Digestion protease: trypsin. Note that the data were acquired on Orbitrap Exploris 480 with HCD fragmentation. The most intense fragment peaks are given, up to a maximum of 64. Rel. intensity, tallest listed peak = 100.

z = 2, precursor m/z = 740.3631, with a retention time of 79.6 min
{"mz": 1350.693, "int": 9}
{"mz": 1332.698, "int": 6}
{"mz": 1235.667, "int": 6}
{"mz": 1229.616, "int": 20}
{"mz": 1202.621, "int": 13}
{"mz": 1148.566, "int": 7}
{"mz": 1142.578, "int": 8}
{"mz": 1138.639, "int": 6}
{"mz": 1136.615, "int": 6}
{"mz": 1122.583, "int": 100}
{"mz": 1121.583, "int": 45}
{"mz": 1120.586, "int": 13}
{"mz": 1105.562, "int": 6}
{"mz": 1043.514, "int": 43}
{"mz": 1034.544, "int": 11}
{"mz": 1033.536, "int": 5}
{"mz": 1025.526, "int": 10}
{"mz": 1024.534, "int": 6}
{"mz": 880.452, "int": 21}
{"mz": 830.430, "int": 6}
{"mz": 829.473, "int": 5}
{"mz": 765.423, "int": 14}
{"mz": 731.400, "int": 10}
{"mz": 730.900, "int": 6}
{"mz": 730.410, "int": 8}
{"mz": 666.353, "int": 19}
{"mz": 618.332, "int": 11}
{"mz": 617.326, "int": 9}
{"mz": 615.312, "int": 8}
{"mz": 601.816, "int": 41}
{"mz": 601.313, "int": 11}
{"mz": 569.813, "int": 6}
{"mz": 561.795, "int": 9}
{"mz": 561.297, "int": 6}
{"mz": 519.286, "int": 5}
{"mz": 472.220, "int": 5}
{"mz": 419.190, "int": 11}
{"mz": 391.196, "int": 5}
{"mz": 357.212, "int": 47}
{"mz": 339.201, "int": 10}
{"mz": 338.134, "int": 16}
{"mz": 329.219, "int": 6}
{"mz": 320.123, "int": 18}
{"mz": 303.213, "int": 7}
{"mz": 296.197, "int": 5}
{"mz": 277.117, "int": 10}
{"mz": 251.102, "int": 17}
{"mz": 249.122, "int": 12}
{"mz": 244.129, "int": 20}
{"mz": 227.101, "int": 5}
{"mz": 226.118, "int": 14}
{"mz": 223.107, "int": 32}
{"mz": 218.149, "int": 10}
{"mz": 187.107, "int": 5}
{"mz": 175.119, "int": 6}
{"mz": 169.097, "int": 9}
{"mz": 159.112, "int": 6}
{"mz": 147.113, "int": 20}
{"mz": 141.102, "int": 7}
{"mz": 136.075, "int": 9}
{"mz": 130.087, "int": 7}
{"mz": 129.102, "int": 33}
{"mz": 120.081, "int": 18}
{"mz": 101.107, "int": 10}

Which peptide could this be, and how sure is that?
1. SYSVYDVFTDRK, very high

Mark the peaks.
1043.514: y8
129.102: y1-H2O
223.107: a2
880.452: y7
1229.616: y10
147.113: y1
666.353: y5
120.081: F immonium
320.123: b3-H2O
251.102: b2
338.134: b3
765.423: y6
419.190: b4-H2O
101.107: K immonium
136.075: Y immonium
1142.578: y9
615.312: y10^2
130.087: y1-NH3
303.213: y2
519.286: y4
Further peaks fit a co-eluting peptide: FEPAGM[Oxidation]VIGNDAIK/2 at m/z 739.37, with b2 277.117, y6 617.326, y7 730.410, y8 829.473, y10 1033.536